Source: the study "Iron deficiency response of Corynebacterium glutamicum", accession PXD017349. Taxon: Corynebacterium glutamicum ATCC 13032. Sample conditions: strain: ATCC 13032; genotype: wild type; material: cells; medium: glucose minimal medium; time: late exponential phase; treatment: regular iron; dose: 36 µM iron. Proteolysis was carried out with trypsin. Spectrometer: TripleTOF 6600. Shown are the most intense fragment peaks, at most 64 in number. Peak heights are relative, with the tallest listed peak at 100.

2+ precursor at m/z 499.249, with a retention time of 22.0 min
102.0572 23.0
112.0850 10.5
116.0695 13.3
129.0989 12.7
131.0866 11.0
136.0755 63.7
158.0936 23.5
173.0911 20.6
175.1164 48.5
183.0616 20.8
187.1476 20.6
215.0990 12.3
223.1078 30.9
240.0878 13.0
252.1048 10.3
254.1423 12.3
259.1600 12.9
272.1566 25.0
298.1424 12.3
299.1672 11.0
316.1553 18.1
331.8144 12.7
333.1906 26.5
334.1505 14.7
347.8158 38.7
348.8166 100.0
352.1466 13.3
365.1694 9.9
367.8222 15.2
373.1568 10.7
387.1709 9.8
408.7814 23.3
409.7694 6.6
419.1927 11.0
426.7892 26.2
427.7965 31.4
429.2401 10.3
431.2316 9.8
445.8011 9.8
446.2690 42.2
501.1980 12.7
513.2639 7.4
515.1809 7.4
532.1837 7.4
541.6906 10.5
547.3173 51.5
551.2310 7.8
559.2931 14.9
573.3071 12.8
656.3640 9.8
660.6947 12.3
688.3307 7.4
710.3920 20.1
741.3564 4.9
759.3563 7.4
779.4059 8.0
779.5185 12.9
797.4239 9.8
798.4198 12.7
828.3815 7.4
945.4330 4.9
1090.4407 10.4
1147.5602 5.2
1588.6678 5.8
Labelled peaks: [(175.1164, "y1+ +R"), (333.1906, "y3+ +GT"), (446.2690, "y4+ +L"), (547.3173, "y5+ +T"), (710.3920, "y6+ +Y"), (797.4239, "y7+ +S"), (158.0936, "y1-NH3+"), (316.1553, "y3-NH3+"), (429.2401, "y4-NH3+"), (779.4059, "y7-H2O+"), (173.0911, "a2+"), (136.0755, "imm Y")]
Suggested sequence: EASYTLGTR, very strong, 99%
Modifications: none; Organism: Corynebacterium glutamicum; Neutral mass: 996.483 Da